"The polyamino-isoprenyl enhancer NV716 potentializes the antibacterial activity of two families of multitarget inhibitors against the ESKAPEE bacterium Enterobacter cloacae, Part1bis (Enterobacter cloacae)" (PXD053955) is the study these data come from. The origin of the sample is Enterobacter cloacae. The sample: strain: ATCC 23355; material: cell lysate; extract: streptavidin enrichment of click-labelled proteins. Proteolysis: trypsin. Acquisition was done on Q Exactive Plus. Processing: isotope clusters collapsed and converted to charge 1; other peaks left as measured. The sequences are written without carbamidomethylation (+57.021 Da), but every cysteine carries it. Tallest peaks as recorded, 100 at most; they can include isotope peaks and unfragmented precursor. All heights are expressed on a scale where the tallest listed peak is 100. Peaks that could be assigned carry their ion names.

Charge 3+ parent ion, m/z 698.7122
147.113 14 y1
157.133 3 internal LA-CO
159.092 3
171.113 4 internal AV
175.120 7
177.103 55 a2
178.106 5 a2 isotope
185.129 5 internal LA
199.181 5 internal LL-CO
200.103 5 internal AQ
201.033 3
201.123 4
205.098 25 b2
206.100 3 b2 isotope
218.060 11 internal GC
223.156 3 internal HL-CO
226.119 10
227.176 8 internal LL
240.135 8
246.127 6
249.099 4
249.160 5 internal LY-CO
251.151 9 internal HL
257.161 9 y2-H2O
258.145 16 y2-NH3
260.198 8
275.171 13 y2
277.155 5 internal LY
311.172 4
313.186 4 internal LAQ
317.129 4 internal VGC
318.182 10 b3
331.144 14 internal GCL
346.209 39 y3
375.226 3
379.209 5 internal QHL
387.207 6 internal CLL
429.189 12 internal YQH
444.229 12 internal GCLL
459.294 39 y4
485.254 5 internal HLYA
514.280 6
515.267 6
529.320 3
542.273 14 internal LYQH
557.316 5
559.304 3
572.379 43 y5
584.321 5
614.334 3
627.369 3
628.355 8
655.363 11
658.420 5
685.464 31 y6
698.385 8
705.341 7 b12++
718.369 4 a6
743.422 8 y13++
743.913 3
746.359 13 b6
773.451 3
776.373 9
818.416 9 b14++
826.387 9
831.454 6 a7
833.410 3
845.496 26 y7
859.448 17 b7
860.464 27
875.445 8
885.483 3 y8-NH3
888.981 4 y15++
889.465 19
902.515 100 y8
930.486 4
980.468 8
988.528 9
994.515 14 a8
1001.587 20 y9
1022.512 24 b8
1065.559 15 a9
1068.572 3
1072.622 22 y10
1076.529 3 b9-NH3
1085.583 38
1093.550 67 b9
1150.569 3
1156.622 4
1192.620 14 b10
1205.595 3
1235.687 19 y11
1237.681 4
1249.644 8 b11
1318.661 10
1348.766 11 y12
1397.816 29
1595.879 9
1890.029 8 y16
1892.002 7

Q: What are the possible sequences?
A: GFLYQHLYAVGCLLLAQK
Certainty: near certain